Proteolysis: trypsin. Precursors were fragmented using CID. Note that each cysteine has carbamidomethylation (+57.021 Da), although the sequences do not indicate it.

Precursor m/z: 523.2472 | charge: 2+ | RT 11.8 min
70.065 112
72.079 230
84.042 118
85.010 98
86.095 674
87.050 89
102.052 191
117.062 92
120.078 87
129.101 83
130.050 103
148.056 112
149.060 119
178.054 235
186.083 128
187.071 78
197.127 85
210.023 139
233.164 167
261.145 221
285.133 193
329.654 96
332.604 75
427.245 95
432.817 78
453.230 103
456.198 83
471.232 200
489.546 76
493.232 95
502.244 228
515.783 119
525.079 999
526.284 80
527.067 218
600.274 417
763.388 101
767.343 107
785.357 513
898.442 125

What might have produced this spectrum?
HFSVEGQLE
Confidence: confident

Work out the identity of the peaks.
261.145 [y(2) +LE], 285.133 [b(2) +HF], 471.232 [b(4) +SV], 600.274 [b(5) +E], 785.357 [b(7) +GQ], 898.442 [b(8) +L], 130.050 [y(1)-H2O], 453.230 [b(4)-H2O], 767.343 [b(7)-H2O], 187.071 [internal-EG], 72.079 [V immonium], 86.095 [L/I immonium]

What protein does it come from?
Heat shock protein HSP 90-alpha (HSP90AA1, O02705), residues 329 to 337; number of other genes with the same peptide: 15.

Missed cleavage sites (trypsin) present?
No.